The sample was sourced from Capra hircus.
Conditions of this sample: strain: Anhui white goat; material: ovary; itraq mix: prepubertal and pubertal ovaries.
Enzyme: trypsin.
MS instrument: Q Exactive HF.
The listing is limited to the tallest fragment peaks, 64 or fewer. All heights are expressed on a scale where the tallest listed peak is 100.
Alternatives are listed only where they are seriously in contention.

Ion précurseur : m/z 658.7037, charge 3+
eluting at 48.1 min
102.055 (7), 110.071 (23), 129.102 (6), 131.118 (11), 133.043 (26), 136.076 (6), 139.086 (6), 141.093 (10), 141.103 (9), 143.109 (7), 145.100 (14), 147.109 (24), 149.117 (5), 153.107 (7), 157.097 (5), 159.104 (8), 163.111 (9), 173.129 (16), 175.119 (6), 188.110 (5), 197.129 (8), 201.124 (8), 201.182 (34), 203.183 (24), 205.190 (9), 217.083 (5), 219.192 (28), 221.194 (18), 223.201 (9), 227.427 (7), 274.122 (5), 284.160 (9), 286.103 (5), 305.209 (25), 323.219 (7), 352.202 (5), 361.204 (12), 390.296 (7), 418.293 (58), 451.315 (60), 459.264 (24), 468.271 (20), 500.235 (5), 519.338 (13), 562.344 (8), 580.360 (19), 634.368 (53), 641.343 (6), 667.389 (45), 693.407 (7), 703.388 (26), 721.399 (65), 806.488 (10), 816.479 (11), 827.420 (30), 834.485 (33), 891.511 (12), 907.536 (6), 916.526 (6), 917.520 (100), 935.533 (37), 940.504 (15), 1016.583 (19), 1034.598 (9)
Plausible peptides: {"(itraq8)-ITN(deam)SLTVLC(cam)SEK(itraq8)": 0.99}
Modifications: an iTRAQ 8-plex tag on the N-terminus, deamidation on N3, carbamidomethylation on C9 and an iTRAQ 8-plex tag on K12
Elemental formula: C71[13C]14H148N20[15N]2O28S
Precursor error: -3.6 ppm
Cleavages seen: 11 of 11
Source protein: Eukaryotic translation initiation factor 3 subunit J (EIF3J, A0A452FLI7)
Location: 203-214
Species: Capra hircus
Measured neutral mass: 1973.089 Da
Ion assignments:
451.32	y1
580.36	y2
667.39	y3
827.42	y4
940.50	y5
418.29	b1
519.34	b2
634.37	b3
721.40	b4
834.49	b5
935.53	b6
1034.60	b7
562.34	y2-H2O
703.39	b4-H2O
816.48	b5-H2O
917.52	b6-H2O
1016.58	b7-H2O
390.30	a1
693.41	a4
806.49	a5
907.54	a6
173.13	internal SL-CO
201.12	internal SL
274.12	internal LC(cam)
102.06	imm E
133.04	imm C(cam)
305.21	cleaved tag